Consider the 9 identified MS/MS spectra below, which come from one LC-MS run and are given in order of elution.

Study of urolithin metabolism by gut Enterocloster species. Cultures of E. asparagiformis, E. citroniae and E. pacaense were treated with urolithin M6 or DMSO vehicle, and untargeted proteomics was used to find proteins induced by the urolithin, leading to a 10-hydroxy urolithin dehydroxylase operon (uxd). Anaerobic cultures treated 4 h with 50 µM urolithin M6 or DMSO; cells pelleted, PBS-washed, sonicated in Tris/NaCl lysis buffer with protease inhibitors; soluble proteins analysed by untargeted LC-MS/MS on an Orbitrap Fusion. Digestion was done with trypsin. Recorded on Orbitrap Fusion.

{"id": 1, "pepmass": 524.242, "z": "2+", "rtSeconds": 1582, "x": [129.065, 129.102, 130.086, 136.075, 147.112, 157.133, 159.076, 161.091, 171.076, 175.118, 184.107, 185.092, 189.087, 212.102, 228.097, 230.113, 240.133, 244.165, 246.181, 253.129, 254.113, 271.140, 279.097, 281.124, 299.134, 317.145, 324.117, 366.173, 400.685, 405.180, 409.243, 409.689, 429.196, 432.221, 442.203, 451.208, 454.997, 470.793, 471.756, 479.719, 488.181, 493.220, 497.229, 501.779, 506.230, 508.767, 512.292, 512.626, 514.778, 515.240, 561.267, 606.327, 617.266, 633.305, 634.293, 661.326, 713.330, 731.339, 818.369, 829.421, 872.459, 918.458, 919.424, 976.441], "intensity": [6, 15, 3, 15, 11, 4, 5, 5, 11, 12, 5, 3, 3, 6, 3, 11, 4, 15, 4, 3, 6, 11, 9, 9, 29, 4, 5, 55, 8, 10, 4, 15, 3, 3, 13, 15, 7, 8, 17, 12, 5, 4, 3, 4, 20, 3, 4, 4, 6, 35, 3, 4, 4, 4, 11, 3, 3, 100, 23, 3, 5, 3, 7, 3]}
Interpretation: AGTSPQTC[+58.0055]PK
Est. probability: 90%
Species: [Clostridium] asparagiforme | Measured neutral mass: 1046.469 Da
Fragment ions:
* 147.112 = y1 +K
* 244.165 = y2 +P
* 405.180 = y3 +C[+58.0055]
* 506.230 = y4 +T
* 634.293 = y5 +Q
* 731.339 = y6 +P
* 366.173 = y6^2
* 818.369 = y7 +S
* 409.689 = y7^2
* 919.424 = y8 +T
* 976.441 = y9 +G
* 129.065 = b2 +AG
* 230.113 = b3 +T
* 317.145 = b4 +S
* 129.102 = y1-18
* 130.086 = y1-17
* 617.266 = y5-17
* 713.330 = y6-18
* 400.685 = y7-18^2
* 451.208 = y8-18^2
* 479.719 = y9-18^2
* 212.102 = b3-18
* 299.134 = b4-18
* 515.240 = parent-18^2
* 159.076 = internal GT
* 161.091 = internal TS-28
* 171.076 = internal TS-18
* 185.092 = internal SP
* 189.087 = internal TS
* 488.181 = internal PQTC[+58.0055]

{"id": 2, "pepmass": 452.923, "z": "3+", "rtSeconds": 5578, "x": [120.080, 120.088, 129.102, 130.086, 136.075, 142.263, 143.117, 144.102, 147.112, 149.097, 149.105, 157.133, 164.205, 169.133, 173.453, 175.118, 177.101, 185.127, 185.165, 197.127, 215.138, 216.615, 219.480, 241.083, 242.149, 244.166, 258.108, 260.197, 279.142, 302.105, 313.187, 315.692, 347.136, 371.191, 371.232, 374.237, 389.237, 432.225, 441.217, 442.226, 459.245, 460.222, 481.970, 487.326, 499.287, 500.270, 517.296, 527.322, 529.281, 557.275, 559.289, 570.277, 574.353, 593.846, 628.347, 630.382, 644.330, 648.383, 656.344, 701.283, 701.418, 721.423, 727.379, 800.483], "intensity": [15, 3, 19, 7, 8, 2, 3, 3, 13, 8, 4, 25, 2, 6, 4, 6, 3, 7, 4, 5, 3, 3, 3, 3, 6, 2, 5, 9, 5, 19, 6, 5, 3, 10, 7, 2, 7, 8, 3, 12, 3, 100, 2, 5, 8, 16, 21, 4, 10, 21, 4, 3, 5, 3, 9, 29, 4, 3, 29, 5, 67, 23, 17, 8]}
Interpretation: KGC[+58.0055]LPVALQELK
Est. probability: 90%
Species: [Clostridium] asparagiforme | Measured neutral mass: 1355.747 Da
Fragment ions:
* 147.112 = y1 +K
* 260.197 = y2 +L
* 389.237 = y3 +E
* 517.296 = y4 +Q
* 630.382 = y5 +L
* 315.692 = y5^2
* 701.418 = y6 +A
* 800.483 = y7 +V
* 347.136 = b3 +KGC[+58.0055]
* 460.222 = b4 +L
* 557.275 = b5 +P
* 279.142 = b5^2
* 656.344 = b6 +V
* 727.379 = b7 +A
* 129.102 = y1-18
* 130.086 = y1-17
* 371.232 = y3-18
* 499.287 = y4-18
* 500.270 = y4-17
* 432.225 = a4
* 529.281 = a5
* 628.347 = a6
* 169.133 = internal PV-28
* 197.127 = internal PV
* 242.149 = internal LQ
* 258.108 = internal QE
* 313.187 = internal ALQ
* 371.191 = internal LQE
* 442.226 = internal ALQE
Another precursor seems to contribute: AIFSIGAVK, 2+, precursor 453.28. Ions: b2 185.127, y4 374.237, y5 487.326, y6 574.353, y7 721.423

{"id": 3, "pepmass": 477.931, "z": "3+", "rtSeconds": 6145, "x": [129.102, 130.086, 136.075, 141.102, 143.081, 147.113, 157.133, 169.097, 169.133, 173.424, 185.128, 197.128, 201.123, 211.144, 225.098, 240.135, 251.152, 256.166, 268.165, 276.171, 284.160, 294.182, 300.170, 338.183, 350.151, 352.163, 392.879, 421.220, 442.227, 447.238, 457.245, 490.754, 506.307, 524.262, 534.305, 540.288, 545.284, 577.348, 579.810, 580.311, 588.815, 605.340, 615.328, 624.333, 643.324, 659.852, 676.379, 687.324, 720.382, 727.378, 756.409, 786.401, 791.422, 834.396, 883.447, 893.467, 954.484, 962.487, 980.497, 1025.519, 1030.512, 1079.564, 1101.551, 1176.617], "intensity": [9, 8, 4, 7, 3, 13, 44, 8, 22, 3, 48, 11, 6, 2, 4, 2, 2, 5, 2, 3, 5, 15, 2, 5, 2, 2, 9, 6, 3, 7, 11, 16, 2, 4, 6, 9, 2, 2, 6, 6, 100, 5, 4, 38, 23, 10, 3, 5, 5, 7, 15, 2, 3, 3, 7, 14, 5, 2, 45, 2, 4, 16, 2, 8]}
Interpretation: LAAPVSHIWYFK
Est. probability: 99%
Mods: none | Measured neutral mass: 1430.771 Da | Residues whose order the peaks leave open: none
Fragment ions:
* 147.113 = y1 +K
* 294.182 = y2 +F
* 457.245 = y3 +Y
* 643.324 = y4 +W
* 756.409 = y5 +I
* 893.467 = y6 +H
* 447.238 = y6^2
* 980.497 = y7 +S
* 490.754 = y7^2
* 1079.564 = y8 +V
* 540.288 = y8^2
* 1176.617 = y9 +P
* 588.815 = y9^2
* 392.879 = y9^3
* 624.333 = y10^2 +A
* 659.852 = y11^2 +A
* 185.128 = b2 +LA
* 256.166 = b3 +A
* 676.379 = b7
* 129.102 = y1-18
* 130.086 = y1-17
* 276.171 = y2-18
* 962.487 = y7-18
* 579.810 = y9-18^2
* 615.328 = y10-18^2
* 157.133 = a2
* 141.102 = internal AP-28
* 143.081 = internal AA
* 169.097 = internal AP
* 169.133 = internal PV-28
* 197.128 = internal PV
* 225.098 = internal SH
* 240.135 = internal AAP
* 251.152 = internal HI
* 268.165 = internal APV
* 284.160 = internal PVS
* 300.170 = internal IW
* 338.183 = internal SHI
* 350.151 = internal WY
* 421.220 = internal PVSH
* 524.262 = internal SHIW
* 534.305 = internal PVSHI
* 720.382 = internal PVSHIW
* 136.075 = Imm-Y
* 580.311 = y9-18^2 M+1

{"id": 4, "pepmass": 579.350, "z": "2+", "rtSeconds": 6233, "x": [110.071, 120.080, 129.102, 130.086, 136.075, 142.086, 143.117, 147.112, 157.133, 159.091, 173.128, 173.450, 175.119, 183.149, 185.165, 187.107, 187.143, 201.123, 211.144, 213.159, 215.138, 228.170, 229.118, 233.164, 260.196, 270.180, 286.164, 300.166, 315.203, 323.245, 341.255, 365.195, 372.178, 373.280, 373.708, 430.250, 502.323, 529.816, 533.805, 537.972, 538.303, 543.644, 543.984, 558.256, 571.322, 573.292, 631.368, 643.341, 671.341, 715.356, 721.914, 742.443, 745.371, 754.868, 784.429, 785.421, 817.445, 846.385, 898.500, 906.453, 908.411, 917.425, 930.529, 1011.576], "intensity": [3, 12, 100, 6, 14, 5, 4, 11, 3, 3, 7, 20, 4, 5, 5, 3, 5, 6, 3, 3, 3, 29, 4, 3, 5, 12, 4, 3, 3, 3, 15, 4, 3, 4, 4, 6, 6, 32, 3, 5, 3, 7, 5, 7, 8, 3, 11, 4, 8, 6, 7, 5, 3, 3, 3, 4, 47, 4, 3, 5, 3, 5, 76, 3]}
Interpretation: VKIWEELLK
Est. probability: 99%
Mods: none | Measured neutral mass: 1156.685 Da | Residues whose order the peaks leave open: none
Fragment ions:
* 147.112 = y1 +K
* 260.196 = y2 +L
* 373.280 = y3 +L
* 502.323 = y4 +E
* 631.368 = y5 +E
* 817.445 = y6 +W
* 930.529 = y7 +I
* 529.816 = y8^2 +K
* 228.170 = b2 +VK
* 341.255 = b3 +I
* 785.421 = b6 +WEE
* 898.500 = b7 +L
* 1011.576 = b8 +L
* 129.102 = y1-18
* 130.086 = y1-17
* 211.144 = b2-17
* 323.245 = b3-18
* 372.178 = internal EEL
* 558.256 = internal IWEE
* 159.091 = Imm-W

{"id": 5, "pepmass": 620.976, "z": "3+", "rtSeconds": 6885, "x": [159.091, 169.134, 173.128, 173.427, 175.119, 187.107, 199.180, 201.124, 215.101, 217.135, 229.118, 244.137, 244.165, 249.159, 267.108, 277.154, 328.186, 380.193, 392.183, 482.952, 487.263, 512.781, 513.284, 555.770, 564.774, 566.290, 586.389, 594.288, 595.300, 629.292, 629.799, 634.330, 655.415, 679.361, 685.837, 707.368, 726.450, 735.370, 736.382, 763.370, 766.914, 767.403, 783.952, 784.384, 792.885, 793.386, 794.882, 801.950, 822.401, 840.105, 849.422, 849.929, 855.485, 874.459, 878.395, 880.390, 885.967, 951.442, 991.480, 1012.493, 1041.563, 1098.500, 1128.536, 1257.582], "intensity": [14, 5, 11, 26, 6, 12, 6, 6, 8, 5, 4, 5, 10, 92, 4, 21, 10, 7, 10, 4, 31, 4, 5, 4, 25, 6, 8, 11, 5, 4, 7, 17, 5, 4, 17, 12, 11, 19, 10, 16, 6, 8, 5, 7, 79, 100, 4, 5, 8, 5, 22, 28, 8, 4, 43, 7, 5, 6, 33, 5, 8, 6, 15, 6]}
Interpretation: YLDVLEHIDEFPQSR
Est. probability: 99%
Mods: none | Species: [Clostridium] asparagiforme | Measured neutral mass: 1859.906 Da | Residues whose order the peaks leave open: P12-S14
Fragment ions:
* 175.119 = y1 +R
* 487.263 = y4 +PQS
* 244.137 = y4^2
* 634.330 = y5 +F
* 763.370 = y6 +E
* 878.395 = y7 +D
* 991.480 = y8 +I
* 1128.536 = y9 +H
* 564.774 = y9^2
* 1257.582 = y10 +E
* 629.292 = y10^2
* 685.837 = y11^2 +L
* 735.370 = y12^2 +V
* 792.885 = y13^2 +D
* 849.422 = y14^2 +L
* 277.154 = b2 +YL
* 392.183 = b3 +D
* 555.770 = y9-18^2
* 249.159 = a2
* 187.107 = internal DV-28
* 201.124 = internal LD-28
* 215.101 = internal DV
* 229.118 = internal LD
* 267.108 = internal EH
* 328.186 = internal LDV
* 380.193 = internal LEH
* 793.386 = y13^2 M+1
* 849.929 = y14^2 M+1

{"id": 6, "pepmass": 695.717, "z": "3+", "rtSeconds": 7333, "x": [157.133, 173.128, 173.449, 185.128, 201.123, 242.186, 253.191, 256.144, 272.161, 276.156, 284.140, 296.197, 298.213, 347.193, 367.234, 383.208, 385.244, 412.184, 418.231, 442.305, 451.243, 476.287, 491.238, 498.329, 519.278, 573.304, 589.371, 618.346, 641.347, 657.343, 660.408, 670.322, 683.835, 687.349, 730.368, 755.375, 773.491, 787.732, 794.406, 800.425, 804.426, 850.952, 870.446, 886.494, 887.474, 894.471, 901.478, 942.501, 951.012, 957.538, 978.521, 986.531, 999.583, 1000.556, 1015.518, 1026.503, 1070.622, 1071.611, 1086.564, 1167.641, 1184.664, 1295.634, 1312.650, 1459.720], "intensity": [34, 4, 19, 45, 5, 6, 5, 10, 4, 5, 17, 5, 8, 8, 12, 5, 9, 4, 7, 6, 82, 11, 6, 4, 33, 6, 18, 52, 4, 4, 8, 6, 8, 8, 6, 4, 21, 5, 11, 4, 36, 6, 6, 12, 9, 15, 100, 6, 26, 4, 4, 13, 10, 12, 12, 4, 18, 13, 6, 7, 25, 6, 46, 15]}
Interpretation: IALSLKFPEANPWVTAAEK
Est. probability: 99%
Mods: none | Species: [Clostridium] asparagiforme | Measured neutral mass: 2084.129 Da | Residues whose order the peaks leave open: P8-E9, E18-K19
Fragment ions:
* 276.156 = y2 +EK
* 347.193 = y3 +A
* 418.231 = y4 +A
* 519.278 = y5 +T
* 618.346 = y6 +V
* 804.426 = y7 +W
* 901.478 = y8 +P
* 451.243 = y8^2
* 1015.518 = y9 +N
* 1086.564 = y10 +A
* 1312.650 = y12 +PE
* 1459.720 = y13 +F
* 730.368 = y13^2
* 794.406 = y14^2 +K
* 850.952 = y15^2 +L
* 894.471 = y16^2 +S
* 951.012 = y17^2 +L
* 986.531 = y18^2 +A
* 185.128 = b2 +IA
* 298.213 = b3 +L
* 385.244 = b4 +S
* 498.329 = b5 +L
* 773.491 = b7 +KF
* 999.583 = b9 +PE
* 1070.622 = b10 +A
* 1184.664 = b11 +N
* 1295.634 = y12-17
* 942.501 = y17-17^2
* 367.234 = b4-18
* 1167.641 = b11-17
* 157.133 = a2
* 173.128 = internal LS-28
* 201.123 = internal LS
* 242.186 = internal LK
* 256.144 = internal PW-28
* 272.161 = internal ALS
* 284.140 = internal PW
* 383.208 = internal PWV
* 412.184 = internal PEAN
* 442.305 = internal LSLK
* 476.287 = internal SLKF

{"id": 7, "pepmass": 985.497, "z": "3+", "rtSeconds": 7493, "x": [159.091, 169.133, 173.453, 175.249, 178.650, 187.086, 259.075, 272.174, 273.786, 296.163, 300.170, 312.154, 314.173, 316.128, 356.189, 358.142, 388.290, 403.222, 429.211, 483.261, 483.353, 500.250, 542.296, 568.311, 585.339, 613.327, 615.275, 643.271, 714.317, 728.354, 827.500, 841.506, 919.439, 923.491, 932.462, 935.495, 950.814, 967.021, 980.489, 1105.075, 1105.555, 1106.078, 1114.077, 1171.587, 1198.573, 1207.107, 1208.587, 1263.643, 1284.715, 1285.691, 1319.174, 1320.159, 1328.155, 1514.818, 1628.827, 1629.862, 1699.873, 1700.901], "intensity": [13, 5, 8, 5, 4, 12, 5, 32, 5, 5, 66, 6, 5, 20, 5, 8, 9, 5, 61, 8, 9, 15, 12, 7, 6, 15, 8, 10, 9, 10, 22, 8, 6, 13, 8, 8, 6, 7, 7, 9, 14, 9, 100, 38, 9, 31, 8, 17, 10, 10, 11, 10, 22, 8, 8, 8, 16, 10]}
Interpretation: IWELADPC[+58.0055]VAVANTEGLEGTPNEVKLK
Est. probability: 90%
Measured neutral mass: 2953.469 Da
Fragment ions:
* 388.290 = y3 +KLK
* 827.500 = y7
* 1284.715 = y12
* 1514.818 = y14 +TE
* 1628.827 = y15 +N
* 1699.873 = y16 +A
* 935.495 = y18^2 +AV
* 1114.077 = y21^2 +PC[+58.0055]V
* 1171.587 = y22^2 +D
* 1207.107 = y23^2 +A
* 1263.643 = y24^2 +L
* 1328.155 = y25^2 +E
* 300.170 = b2 +IW
* 429.211 = b3 +E
* 542.296 = b4 +L
* 613.327 = b5 +A
* 728.354 = b6 +D
* 1105.075 = y21-18^2
* 1105.555 = y21-17^2
* 1198.573 = y23-17^2
* 1319.174 = y25-18^2
* 272.174 = a2
* 585.339 = a5
* 259.075 = internal PC[+58.0055]
* 316.128 = internal WE
* 356.189 = internal AVAN
* 358.142 = internal PC[+58.0055]V
* 500.250 = internal WELA
* 568.311 = internal PNEVK
* 159.091 = Imm-W

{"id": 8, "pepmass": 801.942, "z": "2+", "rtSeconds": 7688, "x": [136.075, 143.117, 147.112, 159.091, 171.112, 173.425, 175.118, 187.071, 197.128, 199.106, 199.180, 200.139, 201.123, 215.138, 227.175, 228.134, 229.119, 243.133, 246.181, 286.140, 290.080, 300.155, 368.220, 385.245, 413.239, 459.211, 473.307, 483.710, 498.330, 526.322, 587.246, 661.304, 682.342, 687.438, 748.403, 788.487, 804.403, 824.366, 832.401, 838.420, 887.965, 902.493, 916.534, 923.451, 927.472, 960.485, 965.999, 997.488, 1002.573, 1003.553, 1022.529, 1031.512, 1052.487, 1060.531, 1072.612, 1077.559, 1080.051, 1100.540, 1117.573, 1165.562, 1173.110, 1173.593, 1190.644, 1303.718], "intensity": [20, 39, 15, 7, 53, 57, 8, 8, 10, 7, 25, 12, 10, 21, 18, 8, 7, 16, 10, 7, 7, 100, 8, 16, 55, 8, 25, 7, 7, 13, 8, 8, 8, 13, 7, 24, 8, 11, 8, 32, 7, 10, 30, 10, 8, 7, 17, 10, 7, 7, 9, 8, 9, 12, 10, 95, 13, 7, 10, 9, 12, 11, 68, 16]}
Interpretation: GLEIIC[+58.0055]QTTINLVK
Est. probability: 90%
Species: Enterocloster hominis | Measured neutral mass: 1601.869 Da
Fragment ions:
* 147.112 = y1 +K
* 246.181 = y2 +V
* 473.307 = y4 +NL
* 687.438 = y6 +TI
* 788.487 = y7 +T
* 1077.559 = y9 +C[+58.0055]Q
* 1190.644 = y10 +I
* 1303.718 = y11 +I
* 171.112 = b2 +GL
* 300.155 = b3 +E
* 413.239 = b4 +I
* 526.322 = b5 +I
* 1060.531 = y9-17
* 143.117 = a2
* 385.245 = a4
* 498.330 = a5
* 197.128 = internal TI-18
* 199.180 = internal II-28
* 200.139 = internal IN-28
* 215.138 = internal TI
* 227.175 = internal II
* 228.134 = internal IN
* 243.133 = internal LE
* 290.080 = internal C[+58.0055]Q

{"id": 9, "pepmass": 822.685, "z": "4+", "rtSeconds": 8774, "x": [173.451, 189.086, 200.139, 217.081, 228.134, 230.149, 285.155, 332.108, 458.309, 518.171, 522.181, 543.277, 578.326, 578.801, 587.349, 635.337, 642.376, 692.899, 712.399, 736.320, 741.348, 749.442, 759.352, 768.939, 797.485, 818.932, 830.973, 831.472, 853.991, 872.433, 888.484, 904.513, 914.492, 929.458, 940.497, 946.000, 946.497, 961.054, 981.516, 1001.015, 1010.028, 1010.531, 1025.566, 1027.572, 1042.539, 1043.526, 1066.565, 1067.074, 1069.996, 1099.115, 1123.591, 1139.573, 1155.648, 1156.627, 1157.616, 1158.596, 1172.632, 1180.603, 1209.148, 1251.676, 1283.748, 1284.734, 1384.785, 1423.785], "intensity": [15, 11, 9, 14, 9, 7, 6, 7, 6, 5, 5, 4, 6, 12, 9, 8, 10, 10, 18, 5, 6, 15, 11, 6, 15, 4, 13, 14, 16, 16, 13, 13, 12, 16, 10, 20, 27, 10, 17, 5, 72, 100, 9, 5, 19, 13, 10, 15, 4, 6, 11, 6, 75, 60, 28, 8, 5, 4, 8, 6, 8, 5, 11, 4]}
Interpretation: SEDADKILGLNIGADDYITKPFNPLELVAR
Est. probability: 99%
Mods: none | Measured neutral mass: 3286.711 Da | Residues whose order the peaks leave open: S1-E2, A4-D5, K6-I7, P21-N23, P24-L25, L27-R30
Fragment ions:
* 458.309 = y4
* 587.349 = y5 +E
* 797.485 = y7 +PL
* 1155.648 = y10 +PFN
* 578.326 = y10^2
* 1283.748 = y11 +K
* 642.376 = y11^2
* 1384.785 = y12 +T
* 692.899 = y12^2
* 749.442 = y13^2 +I
* 830.973 = y14^2 +Y
* 888.484 = y15^2 +D
* 946.000 = y16^2 +D
* 981.516 = y17^2 +A
* 1010.028 = y18^2 +G
* 1066.565 = y19^2 +I
* 1123.591 = y20^2 +N
* 217.081 = b2 +SE
* 332.108 = b3 +D
* 518.171 = b5 +AD
* 759.352 = b7 +KI
* 872.433 = b8 +L
* 929.458 = b9 +G
* 1042.539 = b10 +L
* 635.337 = b12^2 +NI
* 1001.015 = y18-18^2
* 189.086 = a2
* 200.139 = internal LN-28
* 228.134 = internal LN
* 230.149 = internal TK
* 285.155 = internal GLN
* 831.472 = y14^2 M+1
* 946.497 = y16^2 M+1
* 1010.531 = y18^2 M+1
* 1067.074 = y19^2 M+1